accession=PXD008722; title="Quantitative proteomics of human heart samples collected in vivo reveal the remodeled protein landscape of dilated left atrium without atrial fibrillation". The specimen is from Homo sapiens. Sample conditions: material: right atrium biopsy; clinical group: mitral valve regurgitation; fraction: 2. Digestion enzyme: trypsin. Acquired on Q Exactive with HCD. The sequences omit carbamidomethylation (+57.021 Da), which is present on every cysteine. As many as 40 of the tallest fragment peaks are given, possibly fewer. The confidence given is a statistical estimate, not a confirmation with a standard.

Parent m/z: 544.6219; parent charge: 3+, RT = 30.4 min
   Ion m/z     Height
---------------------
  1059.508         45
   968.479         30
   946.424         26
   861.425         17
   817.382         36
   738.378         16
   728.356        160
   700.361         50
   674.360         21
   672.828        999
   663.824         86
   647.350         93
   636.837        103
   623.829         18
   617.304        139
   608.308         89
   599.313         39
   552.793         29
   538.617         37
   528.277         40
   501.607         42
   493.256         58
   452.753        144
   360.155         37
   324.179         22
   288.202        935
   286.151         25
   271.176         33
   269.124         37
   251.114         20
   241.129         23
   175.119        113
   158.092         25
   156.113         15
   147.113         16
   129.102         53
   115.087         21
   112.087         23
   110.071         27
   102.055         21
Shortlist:
1. ERLEAQ[Deamidated]TRPFDIR	secure
Modified residues: deamidation on Q6; Elemental formula: C70H114N22O23; Mass error: +0.7 ppm; Matched intensity: 84%; Source protein: Myosin-6 (MYH6, P13533); Protein positions: 22-34
What each peak is: 102.055: a1; 112.087: Imm-R-NH3; 158.092: y1-NH3; 175.119: y1; 269.124: b2-NH3; 271.176: y2-NH3; 286.151: b2; 288.202: y2; 324.179: y5^2; 360.155: int PFD; 452.753: y7^2; 493.256: b8^2; 501.607: y12^3; 528.277: b4; 538.617: precursor-H2O^3; 552.793: y9^2; 599.313: b5; 608.308: y10-H2O^2; 647.350: y5; 663.824: b11-H2O^2; 672.828: b11^2; 700.361: a6; 728.356: b6; 968.479: b8-NH3